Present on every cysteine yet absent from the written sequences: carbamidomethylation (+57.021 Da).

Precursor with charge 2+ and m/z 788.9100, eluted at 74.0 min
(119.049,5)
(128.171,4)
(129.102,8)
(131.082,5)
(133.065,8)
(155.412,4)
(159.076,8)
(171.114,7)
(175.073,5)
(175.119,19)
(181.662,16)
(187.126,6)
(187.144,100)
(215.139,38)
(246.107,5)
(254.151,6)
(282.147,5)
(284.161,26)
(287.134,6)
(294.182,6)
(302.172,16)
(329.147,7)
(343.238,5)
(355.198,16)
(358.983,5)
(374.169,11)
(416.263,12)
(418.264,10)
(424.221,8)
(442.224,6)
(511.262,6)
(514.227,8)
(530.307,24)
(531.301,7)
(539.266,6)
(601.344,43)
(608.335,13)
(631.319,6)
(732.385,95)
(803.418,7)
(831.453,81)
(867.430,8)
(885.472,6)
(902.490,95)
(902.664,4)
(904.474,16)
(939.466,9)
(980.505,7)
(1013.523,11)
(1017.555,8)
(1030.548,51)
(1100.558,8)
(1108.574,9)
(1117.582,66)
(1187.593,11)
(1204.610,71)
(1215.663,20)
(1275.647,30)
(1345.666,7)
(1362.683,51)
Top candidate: TLSASSQAVMANLQR
Confidence: 0.99
Modified residues: none; Calculated monoisotopic mass: 1575.8039 Da; Error: +1.0 ppm; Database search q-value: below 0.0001; Organism: Mycobacterium tuberculosis
Identified fragments:
175.119  y1
416.263  y3
530.307  y4
601.344  y5
732.385  y6
831.453  y7
902.490  y8
1030.548  y9
1117.582  y10
1204.610  y11
1275.647  y12
1362.683  y13
215.139  b2
302.172  b3
885.472  y8-NH3
1013.523  y9-NH3
1100.558  y10-NH3
1187.593  y11-NH3
1345.666  y13-NH3
284.161  b3-H2O
355.198  b4-H2O
187.144  a2
131.082  int SA-CO
159.076  int SA
171.114  int AV
175.073  int SS
246.107  int SAS
287.134  int SQA
374.169  int ASSQ

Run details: Sample: Mycobacterium tuberculosis H37Rv. Protease: trypsin. Note that the instrument was Orbitrap Eclipse.